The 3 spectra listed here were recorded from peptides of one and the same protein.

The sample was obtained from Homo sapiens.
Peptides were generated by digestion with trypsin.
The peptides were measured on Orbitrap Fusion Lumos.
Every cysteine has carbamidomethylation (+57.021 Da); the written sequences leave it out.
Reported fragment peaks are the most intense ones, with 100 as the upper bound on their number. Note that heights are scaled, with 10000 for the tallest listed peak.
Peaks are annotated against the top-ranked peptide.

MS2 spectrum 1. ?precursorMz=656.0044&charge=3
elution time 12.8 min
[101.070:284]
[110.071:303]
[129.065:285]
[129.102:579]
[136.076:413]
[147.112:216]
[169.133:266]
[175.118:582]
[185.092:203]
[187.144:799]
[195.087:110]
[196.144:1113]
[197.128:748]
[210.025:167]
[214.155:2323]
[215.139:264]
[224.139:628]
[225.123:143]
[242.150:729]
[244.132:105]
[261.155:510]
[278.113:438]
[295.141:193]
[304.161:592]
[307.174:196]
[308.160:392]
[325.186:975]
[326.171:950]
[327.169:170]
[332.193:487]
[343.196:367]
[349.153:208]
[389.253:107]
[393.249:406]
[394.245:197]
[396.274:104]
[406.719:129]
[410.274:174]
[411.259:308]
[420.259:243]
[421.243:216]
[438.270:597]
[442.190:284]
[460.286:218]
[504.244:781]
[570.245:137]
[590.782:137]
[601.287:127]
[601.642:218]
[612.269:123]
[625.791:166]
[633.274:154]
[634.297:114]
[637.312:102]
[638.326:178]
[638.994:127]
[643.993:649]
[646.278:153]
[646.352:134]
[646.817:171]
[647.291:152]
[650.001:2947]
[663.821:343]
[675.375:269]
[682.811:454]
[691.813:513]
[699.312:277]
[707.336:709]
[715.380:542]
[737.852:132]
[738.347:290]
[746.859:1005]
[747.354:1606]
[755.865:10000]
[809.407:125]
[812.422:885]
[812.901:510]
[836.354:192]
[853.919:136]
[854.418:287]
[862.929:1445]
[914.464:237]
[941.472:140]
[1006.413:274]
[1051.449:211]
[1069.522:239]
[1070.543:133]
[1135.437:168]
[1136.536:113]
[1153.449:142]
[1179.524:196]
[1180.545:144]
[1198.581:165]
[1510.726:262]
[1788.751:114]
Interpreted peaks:
147.112 y1 +K
261.155 y2 +N
332.193 y3 +A
460.286 y4 +K
675.375 y6 +SQ
406.719 y7²⁺ +H
941.472 y8 +E
1069.522 y9 +Q
1198.581 y10 +E
663.821 y11²⁺ +Q
707.336 y12²⁺ +S
1510.726 y13 +P
755.865 y13²⁺
862.929 y15²⁺ +TI
242.150 b2 +QI
343.196 b3 +T
129.102 y1-H2O
244.132 y2-NH3
590.782 y10-H2O²⁺
746.859 y13-H2O²⁺
747.354 y13-NH3²⁺
853.919 y15-H2O²⁺
854.418 y15-NH3²⁺
224.139 b2-H2O
225.123 b2-NH3
325.186 b3-H2O
326.171 b3-NH3
438.270 b4-H2O
637.312 b11-H2O²⁺
101.070 a1
214.155 a2
650.001 p-H2O³⁺
185.092 int(PS)
187.144 int(IT-CO)
197.128 int(IT-H2O)
215.139 int(IT)
442.190 int(PSQE)
570.245 int(PSQEQ)
110.071 imm(H)
Sequence: QITIPSQEQEHSQKANK
Conf.: confident, 99%
Next best: none

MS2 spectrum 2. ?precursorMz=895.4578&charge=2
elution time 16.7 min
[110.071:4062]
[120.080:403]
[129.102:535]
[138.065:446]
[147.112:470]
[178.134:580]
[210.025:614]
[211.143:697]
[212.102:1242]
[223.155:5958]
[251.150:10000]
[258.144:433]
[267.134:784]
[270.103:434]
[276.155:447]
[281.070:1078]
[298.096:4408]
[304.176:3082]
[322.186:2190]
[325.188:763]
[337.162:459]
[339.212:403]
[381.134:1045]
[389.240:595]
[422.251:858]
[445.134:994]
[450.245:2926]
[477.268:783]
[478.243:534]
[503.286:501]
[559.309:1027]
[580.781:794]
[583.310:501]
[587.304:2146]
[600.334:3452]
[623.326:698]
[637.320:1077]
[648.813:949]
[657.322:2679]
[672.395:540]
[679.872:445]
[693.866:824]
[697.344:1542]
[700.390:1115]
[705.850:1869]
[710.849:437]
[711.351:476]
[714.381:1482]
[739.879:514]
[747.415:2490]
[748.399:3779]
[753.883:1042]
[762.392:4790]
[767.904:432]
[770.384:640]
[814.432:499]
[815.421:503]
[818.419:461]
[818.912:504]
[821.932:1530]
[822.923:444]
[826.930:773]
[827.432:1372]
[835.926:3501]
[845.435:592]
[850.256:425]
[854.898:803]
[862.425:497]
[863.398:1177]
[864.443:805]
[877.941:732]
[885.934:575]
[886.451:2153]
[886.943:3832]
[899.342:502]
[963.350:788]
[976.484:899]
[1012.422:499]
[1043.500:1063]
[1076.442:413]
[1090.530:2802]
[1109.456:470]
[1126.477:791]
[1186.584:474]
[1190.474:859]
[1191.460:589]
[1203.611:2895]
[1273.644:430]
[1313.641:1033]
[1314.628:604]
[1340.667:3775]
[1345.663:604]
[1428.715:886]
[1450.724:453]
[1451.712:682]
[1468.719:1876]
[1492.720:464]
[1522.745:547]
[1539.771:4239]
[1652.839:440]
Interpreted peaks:
267.134 y2 +FT
477.268 y4 +PL
747.415 y6 +RN
976.484 y8 +ND
1090.530 y9 +N
1203.611 y10 +L
1340.667 y11 +H
1468.719 y12 +Q
1539.771 y13 +A
770.384 y13²⁺
1652.839 y14 +L
826.930 y14²⁺
251.150 b2 +HL
322.186 b3 +A
450.245 b4 +Q
587.304 b5 +H
700.390 b6 +L
814.432 b7 +N
1043.500 b9 +ND
1313.641 b11 +RN
657.322 b11²⁺
705.850 b12²⁺ +P
762.392 b13²⁺ +L
835.926 b14²⁺ +F
1186.584 y10-NH3
1450.724 y12-H2O
1451.712 y12-NH3
1522.745 y13-NH3
818.419 y14-NH3²⁺
304.176 b3-H2O
648.813 b11-NH3²⁺
697.344 b12-NH3²⁺
753.883 b13-NH3²⁺
223.155 a2
422.251 a4
559.309 a5
672.395 a6
886.451 p-H2O²⁺
886.943 p-NH3²⁺
211.143 int(PL)
212.102 int(NP)
325.188 int(NPL)
337.162 int(AQH)
110.071 imm(H)
120.080 imm(F)
827.432 y14²⁺ isotope
Sequence: HLAQHLNNDRNPLFT
Conf.: confident, 99%
Next best: none

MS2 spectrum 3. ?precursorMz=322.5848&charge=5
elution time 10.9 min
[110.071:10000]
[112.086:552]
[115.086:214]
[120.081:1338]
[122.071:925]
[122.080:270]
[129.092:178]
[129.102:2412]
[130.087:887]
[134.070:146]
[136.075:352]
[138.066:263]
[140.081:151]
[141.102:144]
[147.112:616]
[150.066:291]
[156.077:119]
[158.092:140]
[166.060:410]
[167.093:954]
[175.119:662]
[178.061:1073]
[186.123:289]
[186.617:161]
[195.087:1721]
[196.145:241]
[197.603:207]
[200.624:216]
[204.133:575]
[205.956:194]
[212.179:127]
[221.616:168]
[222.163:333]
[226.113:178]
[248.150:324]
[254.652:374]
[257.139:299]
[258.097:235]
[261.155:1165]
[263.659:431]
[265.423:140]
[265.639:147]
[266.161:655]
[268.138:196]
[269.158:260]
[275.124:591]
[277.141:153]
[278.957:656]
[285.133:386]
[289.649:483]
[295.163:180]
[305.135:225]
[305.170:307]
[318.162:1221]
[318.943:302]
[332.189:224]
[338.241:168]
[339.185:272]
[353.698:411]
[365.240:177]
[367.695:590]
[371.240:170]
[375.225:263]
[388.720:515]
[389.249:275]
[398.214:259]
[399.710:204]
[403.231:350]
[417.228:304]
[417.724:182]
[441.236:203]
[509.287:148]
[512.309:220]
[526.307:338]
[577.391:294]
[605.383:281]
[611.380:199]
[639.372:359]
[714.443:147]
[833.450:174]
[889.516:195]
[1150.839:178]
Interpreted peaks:
147.112 y1 +K
204.133 y2 +G
261.155 y3 +G
389.249 y4 +K
526.307 y5 +H
263.659 y5²⁺
332.189 y6²⁺ +H
195.087 b2 +GH
318.162 b5²⁺ +FHR
367.695 b6²⁺ +V
833.450 b7 +V
417.228 b7²⁺
129.102 y1-H2O
130.087 y1-NH3
186.123 y2-H2O
371.240 y4-H2O
186.617 y4-NH3²⁺
509.287 y5-NH3
167.093 a2
257.139 int(HF-CO)
266.161 int(HK)
275.124 int(HH)
285.133 int(HF)
441.236 int(FHR)
110.071 imm(H)
112.086 imm(R-NH3)
120.081 imm(F)
Sequence: GHFHRVVIHHKGGK
Conf.: confident, 99%
Next best: none

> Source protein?
Semenogelin-1 (SEMG1, P04279).

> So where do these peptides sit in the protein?
GHFHRVVIHHKGGK (121-134), QITIPSQEQEHSQKANK (329-345), HLAQHLNNDRNPLFT (448-462).

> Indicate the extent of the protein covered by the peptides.
In residues: 46 of 462, or 10%.